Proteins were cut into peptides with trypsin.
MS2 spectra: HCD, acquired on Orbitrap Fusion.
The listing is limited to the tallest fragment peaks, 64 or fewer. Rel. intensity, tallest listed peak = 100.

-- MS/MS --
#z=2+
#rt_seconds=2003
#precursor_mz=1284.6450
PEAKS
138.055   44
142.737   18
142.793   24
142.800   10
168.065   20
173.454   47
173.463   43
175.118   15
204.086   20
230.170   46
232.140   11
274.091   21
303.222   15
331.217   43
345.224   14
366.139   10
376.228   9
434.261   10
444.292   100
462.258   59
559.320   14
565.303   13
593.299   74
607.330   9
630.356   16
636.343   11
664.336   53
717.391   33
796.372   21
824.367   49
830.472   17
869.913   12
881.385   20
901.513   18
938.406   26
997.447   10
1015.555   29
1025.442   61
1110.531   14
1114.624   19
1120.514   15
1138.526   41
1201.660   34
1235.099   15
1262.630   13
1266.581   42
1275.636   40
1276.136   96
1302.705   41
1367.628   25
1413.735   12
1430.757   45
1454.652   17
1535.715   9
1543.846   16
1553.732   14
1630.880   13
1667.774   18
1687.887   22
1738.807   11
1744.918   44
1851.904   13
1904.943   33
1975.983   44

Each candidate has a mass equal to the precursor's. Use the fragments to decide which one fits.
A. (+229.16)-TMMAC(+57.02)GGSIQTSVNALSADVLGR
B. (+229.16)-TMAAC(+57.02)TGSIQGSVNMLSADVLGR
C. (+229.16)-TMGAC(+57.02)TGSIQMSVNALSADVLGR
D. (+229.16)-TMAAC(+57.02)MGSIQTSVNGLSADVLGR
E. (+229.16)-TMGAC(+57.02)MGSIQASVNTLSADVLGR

A: (+229.16)-TMMAC(+57.02)GGSIQTSVNALSADVLGR. Counting the matched b and y ions gives 36 for A, 12 for B, 20 for C, 12 for D and 22 for E.

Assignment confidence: 0.99
Interpreted peaks: 175.118: y1 | 230.170: tag ion | 232.140: y2 | 303.222: a1 | 331.217: b1 | 345.224: y3 | 434.261: a2 | 444.292: y4 | 462.258: b2 | 559.320: y5 | 565.303: a3 | 593.299: b3 | 630.356: y6 | 636.343: a4 | 664.336: b4 | 717.391: y7 | 796.372: a5 | 824.367: b5 | 830.472: y8 | 881.385: b6 | 901.513: y9 | 938.406: b7 | 997.447: a8 | 1015.555: y10 | 1025.442: b8 | 1110.531: y22-H2O 2+ | 1114.624: y11 | 1120.514: b9-H2O | 1138.526: b9 | 1201.660: y12 | 1266.581: b10 | 1275.636: parent-H2O 2+ | 1276.136: parent-NH3 2+ | 1302.705: y13 | 1367.628: b11 | 1413.735: y14-NH3 | 1430.757: y14 | 1454.652: b12 | 1535.715: b13-H2O | 1543.846: y15 | 1553.732: b13 | 1630.880: y16 | 1667.774: b14 | 1687.887: y17 | 1738.807: b15 | 1744.918: y18 | 1851.904: b16 | 1904.943: y19 | 1975.983: y20